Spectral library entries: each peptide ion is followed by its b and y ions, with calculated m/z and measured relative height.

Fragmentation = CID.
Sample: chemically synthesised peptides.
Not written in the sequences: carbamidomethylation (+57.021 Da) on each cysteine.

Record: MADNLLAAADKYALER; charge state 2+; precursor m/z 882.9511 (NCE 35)
mz 304.162 intensity 1 = y2
mz 318.112 intensity 2 = b3
mz 417.246 intensity 4 = y3
mz 432.155 intensity 3 = b4
mz 483.256 intensity 2 = y8 2+
mz 488.283 intensity 11 = y4
mz 545.239 intensity 10 = b5
mz 554.293 intensity 6 = y10 2+
mz 610.835 intensity 8 = y11 2+
mz 639.313 intensity 4 = b12 2+
mz 651.346 intensity 17 = y5
mz 658.323 intensity 26 = b6
mz 667.377 intensity 8 = y12 2+
mz 674.832 intensity 1 = b13 2+
mz 724.399 intensity 42 = y13 2+
mz 729.360 intensity 5 = b7
mz 731.374 intensity 2 = b14 2+
mz 779.441 intensity 48 = y6
mz 781.912 intensity 21 = y14 2+
mz 795.895 intensity 2 = b15 2+
mz 800.397 intensity 8 = b8
mz 817.431 intensity 9 = y15 2+
mz 871.434 intensity 9 = b9
mz 894.468 intensity 23 = y7
mz 965.505 intensity 51 = y8
mz 986.461 intensity 9 = b10
mz 1036.542 intensity 77 = y9
mz 1107.579 intensity 100 = y10
mz 1114.556 intensity 4 = b11
mz 1220.663 intensity 61 = y11
mz 1277.620 intensity 4 = b12
mz 1333.747 intensity 6 = y12
mz 1348.657 intensity 3 = b13
mz 1447.790 intensity 1 = y13
mz 1461.741 intensity 4 = b14
mz 1562.817 intensity 1 = y14
mz 1590.783 intensity 11 = b15

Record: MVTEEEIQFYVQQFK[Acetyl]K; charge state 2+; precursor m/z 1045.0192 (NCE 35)
mz 317.218 intensity 10 = y2
mz 332.164 intensity 1 = b3
mz 461.206 intensity 2 = b4
mz 464.287 intensity 27 = y3
mz 590.249 intensity 8 = b5
mz 592.345 intensity 43 = y4
mz 685.877 intensity 5 = y10 2+
mz 719.292 intensity 24 = b6
mz 720.404 intensity 100 = y5
mz 814.920 intensity 9 = y12 2+
mz 819.472 intensity 69 = y6
mz 832.376 intensity 43 = b7
mz 879.441 intensity 5 = y13 2+
mz 929.965 intensity 16 = y14 2+
mz 960.434 intensity 42 = b8
mz 971.966 intensity 8 = b15 2+
mz 979.499 intensity 5 = y15 2+
mz 982.536 intensity 90 = y7
mz 1107.503 intensity 55 = b9
mz 1129.604 intensity 99 = y8
mz 1257.663 intensity 90 = y9
mz 1270.566 intensity 47 = b10
mz 1369.634 intensity 71 = b11
mz 1370.747 intensity 74 = y10
mz 1497.693 intensity 22 = b12
mz 1499.789 intensity 18 = y11
mz 1625.752 intensity 25 = b13
mz 1628.832 intensity 5 = y12
mz 1757.875 intensity 2 = y13
mz 1772.820 intensity 10 = b14
mz 1942.926 intensity 12 = b15

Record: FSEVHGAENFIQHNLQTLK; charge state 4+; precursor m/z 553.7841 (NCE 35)
mz 235.108 intensity 3 = b2
mz 300.642 intensity 1 = b5 2+
mz 427.248 intensity 2 = y7 2+
mz 486.215 intensity 1 = b9 2+
mz 499.569 intensity 1 = b13 3+
mz 538.286 intensity 2 = y14 3+
mz 547.819 intensity 2 = y9 2+
mz 583.973 intensity 7 = y15 3+
mz 602.387 intensity 1 = y5
mz 616.995 intensity 11 = y16 3+
mz 621.354 intensity 2 = y10 2+
mz 660.010 intensity 41 = y17 3+
mz 678.375 intensity 2 = y11 2+
mz 689.341 intensity 100 = b18 3+
mz 716.430 intensity 2 = y6
mz 742.896 intensity 2 = y12 2+
mz 806.926 intensity 9 = y14 2+
mz 853.489 intensity 2 = y7
mz 875.455 intensity 1 = y15 2+
mz 981.548 intensity 1 = y8

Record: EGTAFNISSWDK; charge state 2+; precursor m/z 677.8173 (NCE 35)
mz 262.140 intensity 7 = y2
mz 288.119 intensity 2 = b3
mz 359.156 intensity 3 = b4
mz 425.209 intensity 1 = y7 2+
mz 448.219 intensity 9 = y3
mz 498.743 intensity 2 = y8 2+
mz 506.225 intensity 4 = b5
mz 534.261 intensity 3 = y9 2+
mz 535.251 intensity 30 = y4
mz 584.785 intensity 9 = y10 2+
mz 613.296 intensity 2 = y11 2+
mz 620.267 intensity 2 = b6
mz 622.283 intensity 100 = y5
mz 733.352 intensity 6 = b7
mz 735.367 intensity 26 = y6
mz 820.384 intensity 4 = b8
mz 849.410 intensity 73 = y7
mz 907.416 intensity 2 = b9
mz 996.479 intensity 44 = y8
mz 1067.516 intensity 11 = y9
mz 1093.495 intensity 2 = b10
mz 1168.563 intensity 2 = y10
mz 1208.522 intensity 4 = b11

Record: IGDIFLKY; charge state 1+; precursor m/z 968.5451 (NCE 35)
mz 286.140 intensity 5 = b3
mz 310.176 intensity 6 = y2
mz 399.224 intensity 13 = b4
mz 423.260 intensity 13 = y3
mz 546.292 intensity 100 = b5
mz 570.329 intensity 18 = y4
mz 659.376 intensity 87 = b6
mz 683.413 intensity 30 = y5
mz 787.471 intensity 52 = b7
mz 798.440 intensity 5 = y6
mz 855.461 intensity 3 = y7